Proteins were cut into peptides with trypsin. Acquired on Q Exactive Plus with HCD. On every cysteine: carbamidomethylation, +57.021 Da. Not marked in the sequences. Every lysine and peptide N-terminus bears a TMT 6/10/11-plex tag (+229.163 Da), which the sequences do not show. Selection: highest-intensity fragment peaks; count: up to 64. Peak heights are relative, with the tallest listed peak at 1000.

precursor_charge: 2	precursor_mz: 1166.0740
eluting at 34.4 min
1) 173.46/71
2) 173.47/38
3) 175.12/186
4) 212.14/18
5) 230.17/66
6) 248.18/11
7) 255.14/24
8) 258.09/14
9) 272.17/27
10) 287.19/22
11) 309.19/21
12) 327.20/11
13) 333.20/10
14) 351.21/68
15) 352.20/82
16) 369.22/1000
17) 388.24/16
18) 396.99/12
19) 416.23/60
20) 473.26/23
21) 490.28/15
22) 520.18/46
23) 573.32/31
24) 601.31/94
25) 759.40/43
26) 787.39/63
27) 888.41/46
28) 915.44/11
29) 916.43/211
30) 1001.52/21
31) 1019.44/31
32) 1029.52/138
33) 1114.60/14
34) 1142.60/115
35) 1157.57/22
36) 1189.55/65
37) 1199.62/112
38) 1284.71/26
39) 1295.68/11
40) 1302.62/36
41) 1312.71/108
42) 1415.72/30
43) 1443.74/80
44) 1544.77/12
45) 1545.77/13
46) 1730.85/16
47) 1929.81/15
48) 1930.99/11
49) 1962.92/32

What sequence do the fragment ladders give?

Precursor m/z 1166.0740, charge 2+, neutral mass 2330.133 Da.

y-ion ladder, read starting at the C-terminus, from H2O plus a proton (19.018):
y1 175.12: +156.10 = R
y2 272.17: +97.05 = P
y3 369.22: +97.05 = P
y 888.41: +519.19 = a stretch that the mass alone does not identify
y 1019.44: +131.03 = M
y 1189.55: +170.11 = possibly A + V, or G + L/I
y 1302.62: +113.07 = L/I
y 1415.72: +113.10 = L/I
y 1544.77: +129.05 = E
y 1730.85: +186.08 = W
From: last y ion; to: whole peptide (MH+); difference: 600.29 = a stretch that the mass alone does not identify

b series, read from the N-terminus, starting from a proton (1.007):
b1 287.19: +286.18 = G with the terminal +229.16
b2 416.23: +129.04 = E
b3 473.26: +57.03 = G
b4 601.31: +128.05 = Q
b5 787.39: +186.08 = W
b6 916.43: +129.04 = E
b7 1029.52: +113.09 = L/I
b8 1142.60: +113.08 = L/I
b9 1199.62: +57.02 = G
b10 1312.71: +113.09 = L/I
b11 1443.74: +131.03 = M
b 1962.92: +519.18 = a stretch that the mass alone does not identify
Taking water and the last b ion from MH+ leaves 350.21 = a stretch that the mass alone does not identify

What the steps support is GEGQWELLGLM{519.18}PPR; they leave the rest open. Leu and Ile weigh the same, so both are written L.

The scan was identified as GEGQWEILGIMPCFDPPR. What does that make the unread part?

PC[Carbamidomethyl]FD accounts for the 519.18 gap (calc. 519.179).
Its calculated mass is 2330.139 Da, and the precursor gives 2330.133.

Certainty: 99%
Marked peaks:
- y1, 175.12
- y2, 272.17
- y3, 369.22
- y7, 888.41
- y8, 1019.44
- y10, 1189.55
- y11, 1302.62
- y12, 1415.72
- y13, 1544.77
- y14, 1730.85
- b1, 287.19
- b2, 416.23
- b3, 473.26
- b4, 601.31
- b5, 787.39
- b6, 916.43
- b7, 1029.52
- b8, 1142.60
- b9, 1199.62
- b10, 1312.71
- b11, 1443.74
- b15, 1962.92
- y2-NH3, 255.14
- y3-H2O, 351.21
- y3-NH3, 352.20
- b10-NH3, 1295.68
- a2, 388.24
- a4, 573.32
- a5, 759.40
- a7, 1001.52
- a10, 1284.71
- internal PC, 258.09
- internal PCFD, 520.18
- intact tag, 230.17
- y13 M+1, 1545.77